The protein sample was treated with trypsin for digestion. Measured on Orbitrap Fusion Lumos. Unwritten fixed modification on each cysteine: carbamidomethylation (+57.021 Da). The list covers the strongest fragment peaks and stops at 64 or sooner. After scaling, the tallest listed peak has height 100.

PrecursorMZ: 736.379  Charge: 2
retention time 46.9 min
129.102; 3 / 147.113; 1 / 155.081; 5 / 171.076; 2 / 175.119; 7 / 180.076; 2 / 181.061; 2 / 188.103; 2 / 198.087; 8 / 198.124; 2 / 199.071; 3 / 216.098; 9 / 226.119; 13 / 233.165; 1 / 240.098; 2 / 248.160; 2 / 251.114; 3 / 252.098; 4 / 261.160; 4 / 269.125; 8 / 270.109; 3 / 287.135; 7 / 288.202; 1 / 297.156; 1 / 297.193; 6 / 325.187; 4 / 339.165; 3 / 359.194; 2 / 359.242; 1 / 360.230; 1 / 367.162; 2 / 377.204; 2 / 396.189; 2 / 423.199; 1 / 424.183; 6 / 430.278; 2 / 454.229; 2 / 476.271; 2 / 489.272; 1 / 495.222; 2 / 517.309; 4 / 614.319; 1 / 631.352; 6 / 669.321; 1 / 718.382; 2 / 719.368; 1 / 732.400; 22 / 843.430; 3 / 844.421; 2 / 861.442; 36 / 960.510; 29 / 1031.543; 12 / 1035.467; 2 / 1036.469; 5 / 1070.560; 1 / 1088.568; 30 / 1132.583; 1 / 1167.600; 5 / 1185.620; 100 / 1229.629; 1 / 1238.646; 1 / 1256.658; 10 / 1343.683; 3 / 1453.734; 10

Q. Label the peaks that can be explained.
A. 175.119 y1 +R, 288.202 y2 +L, 359.242 y3 +A, 430.278 y4 +A, 517.309 y5 +S, 631.352 y6 +N, 732.400 y7 +T, 861.442 y8 +E, 960.510 y9 +V, 1031.543 y10 +A, 1088.568 y11 +G, 1185.620 y12 +P, 1256.658 y13 +A, 1343.683 y14 +S, 216.098 b2 +QS, 287.135 b3 +A, 843.430 y8-H2O, 844.421 y8-NH3, 1070.560 y11-H2O, 1238.646 y13-H2O, 198.087 b2-H2O, 199.071 b2-NH3, 269.125 b3-H2O, 270.109 b3-NH3, 367.162 b4-NH3, 423.199 b5-H2O, 424.183 b5-NH3, 495.222 b6-NH3, 188.103 a2, 155.081 int. PG, 226.119 int. APG, 297.156 int. APGA, 325.187 int. PGAV, 454.229 int. PGAVE

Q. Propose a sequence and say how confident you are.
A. QSAPGAVETNSAALR
ID confidence: almost certain

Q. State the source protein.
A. Hemocyanin/hexamerin middle domain-containing protein (g.40478, A0A1B6FQ89, Cuerna arida), residues 398 to 412 (other genes whose proteins hold it: 1).

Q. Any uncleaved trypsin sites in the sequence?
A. None present.